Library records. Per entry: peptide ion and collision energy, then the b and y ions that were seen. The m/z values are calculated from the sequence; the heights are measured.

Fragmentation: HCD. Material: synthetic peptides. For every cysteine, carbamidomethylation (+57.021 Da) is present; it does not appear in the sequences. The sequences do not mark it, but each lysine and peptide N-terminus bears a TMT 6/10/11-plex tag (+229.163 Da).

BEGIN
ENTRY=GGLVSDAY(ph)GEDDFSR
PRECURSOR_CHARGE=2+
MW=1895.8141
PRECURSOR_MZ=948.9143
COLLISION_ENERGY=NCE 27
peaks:
{175.1190, 18} [y1]|{262.1510, 8} [y2]|{287.1917, 9} [b1]|
{344.2131, 6} [b2]|{409.2194, 80} [y3]|{457.2972, 23} [b3]|
{524.2463, 55} [y4]|{556.3656, 38} [b4]|{639.2733, 16} [y5]|
{643.3976, 15} [b5]|{758.4246, 100} [b6]|{825.3373, 8} [y7]|
{829.4617, 8} [b7]|{1072.4913, 11} [b8]|{1139.4041, 63} [y9]|
{1254.4310, 7} [y10]|{1258.5554, 10} [b10]|{1341.4631, 21} [y11]|
{1373.5824, 36} [b11]|{1440.5315, 15} [y12]|{1488.6093, 34} [b12]
END

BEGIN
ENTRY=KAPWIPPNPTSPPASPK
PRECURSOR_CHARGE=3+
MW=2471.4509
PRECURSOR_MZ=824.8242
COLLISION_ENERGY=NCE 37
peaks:
{237.1679, 2} [y2 2+]|{280.6839, 2} [y3 2+]|{294.2177, 2} [b1 2+]|
{316.2025, 1} [y4 2+]|{329.7362, 11} [b2 2+]|{364.7289, 12} [y5 2+]|
{376.2757, 16} [y1]|{378.2626, 7} [b3 2+]|{413.2552, 59} [y6 2+]|
{471.3023, 93} [b4 2+]|{473.3285, 91} [y2]|{527.8443, 78} [b5 2+]|
{555.8215, 5} [y9 2+]|{560.3605, 33} [y3]|{576.3707, 9} [b6 2+]|
{587.4281, 45} [b1]|{631.3976, 16} [y4]|{658.4652, 48} [b2]|
{661.3693, 3} [y11 2+]|{681.9185, 6} [b8 2+]|{709.8957, 50} [y12 2+]|
{728.4504, 50} [y5]|{730.4449, 1} [b9 2+]|{755.5180, 6} [b3]|
{824.4848, 20} [b11 2+]|{825.5032, 100} [y6]|{912.5352, 18} [y7]|
{941.5973, 68} [b4]|{1013.5829, 4} [y8]|{1054.6814, 62} [b5]|
{1110.6356, 16} [y9]|{1224.6786, 2} [y10]|{1321.7313, 3} [y11]|
{1362.8298, 3} [b8]|{1418.7841, 5} [y12]
END

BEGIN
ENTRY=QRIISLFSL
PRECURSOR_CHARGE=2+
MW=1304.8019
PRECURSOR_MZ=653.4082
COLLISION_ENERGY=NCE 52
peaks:
{132.1019, 81} [y1]|{219.1339, 67} [y2]|{358.2288, 100} [b1]|
{370.7527, 28} [b4 2+]|{414.2687, 50} [b5 2+]|{514.3299, 67} [b2]|
{627.4139, 22} [b3]|{740.4980, 19} [b4]|{792.4866, 33} [y7]|
{827.5300, 22} [b5]
END

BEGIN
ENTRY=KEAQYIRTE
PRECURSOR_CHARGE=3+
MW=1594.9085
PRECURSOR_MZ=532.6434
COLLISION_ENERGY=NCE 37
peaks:
{148.0604, 13} [y1]|{249.1081, 30} [y2]|{294.2177, 13} [b1 2+]|
{358.7390, 39} [b2 2+]|{394.2575, 22} [b3 2+]|{458.2868, 91} [b4 2+]|
{518.2933, 29} [y4]|{539.8185, 100} [b5 2+]|{596.3605, 43} [b6 2+]|
{681.3566, 15} [y5]|{809.4152, 16} [y6]|{880.4523, 21} [y7]|
{1009.4949, 15} [y8]
END

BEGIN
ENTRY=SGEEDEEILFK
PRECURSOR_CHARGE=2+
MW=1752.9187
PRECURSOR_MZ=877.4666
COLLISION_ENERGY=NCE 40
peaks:
{317.2022, 28} [b1]|{374.2237, 13} [b2]|{376.2757, 87} [y1]|
{503.2663, 32} [b3]|{523.3442, 57} [y2]|{632.3089, 21} [b4]|
{636.4282, 39} [y3]|{747.3358, 77} [b5]|{749.5123, 15} [y4]|
{876.3784, 41} [b6]|{878.5549, 12} [y5]|{1005.4210, 100} [b7]|
{1007.5975, 12} [y6]|{1118.5051, 39} [b8]|{1122.6244, 4} [y7]|
{1231.5891, 20} [b9]|{1378.6576, 5} [b10]
END